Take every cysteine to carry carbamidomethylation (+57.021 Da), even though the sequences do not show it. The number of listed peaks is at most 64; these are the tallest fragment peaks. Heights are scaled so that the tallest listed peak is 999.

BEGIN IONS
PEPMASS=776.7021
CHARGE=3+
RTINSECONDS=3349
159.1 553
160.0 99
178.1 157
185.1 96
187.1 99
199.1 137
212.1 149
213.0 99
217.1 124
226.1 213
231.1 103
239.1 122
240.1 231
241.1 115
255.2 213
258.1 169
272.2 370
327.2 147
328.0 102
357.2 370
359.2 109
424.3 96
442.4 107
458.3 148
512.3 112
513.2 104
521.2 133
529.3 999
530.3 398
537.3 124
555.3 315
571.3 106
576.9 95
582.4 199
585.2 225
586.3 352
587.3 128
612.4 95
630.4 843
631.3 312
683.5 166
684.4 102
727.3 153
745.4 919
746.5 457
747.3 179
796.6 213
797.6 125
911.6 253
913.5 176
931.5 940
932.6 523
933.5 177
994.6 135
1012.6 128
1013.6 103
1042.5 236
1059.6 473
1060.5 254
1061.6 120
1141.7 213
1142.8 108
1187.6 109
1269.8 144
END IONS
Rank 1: KLDPQTLDTEQQWDTPCPR (99%)
Formula: C99H154N28O35S; Precursor mass error: -0.3 ppm; Explained intensity: 67%; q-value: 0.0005; Termini: one end was not made by the enzyme
Fragment assignments: 159.1 = immonium W | 272.2 = y2 | 357.2 = b3 | 512.3 = y4-NH3 | 529.3 = y4 | 530.3 = y4 13C | 571.3 = b10++ | 582.4 = b5 | 612.4 = y5-H2O | 630.4 = y5 | 631.3 = y5 13C | 683.5 = b6 | 745.4 = y6 | 746.5 = y6 13C | 796.6 = b7 | 797.6 = b7 13C | 911.6 = b8 | 913.5 = y7-H2O | 931.5 = y7 | 932.6 = y7 13C | 994.6 = b9-H2O | 1012.6 = b9 | 1013.6 = b9 13C | 1042.5 = y8-NH3 | 1059.6 = y8 | 1060.5 = y8 13C | 1141.7 = b10 | 1142.8 = b10 13C | 1187.6 = y9 | 1269.8 = b11

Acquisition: Proteins were proteolysed with trypsin. Fragmentation mode: HCD. Expect fragment mass errors of up to 0.5 m/z.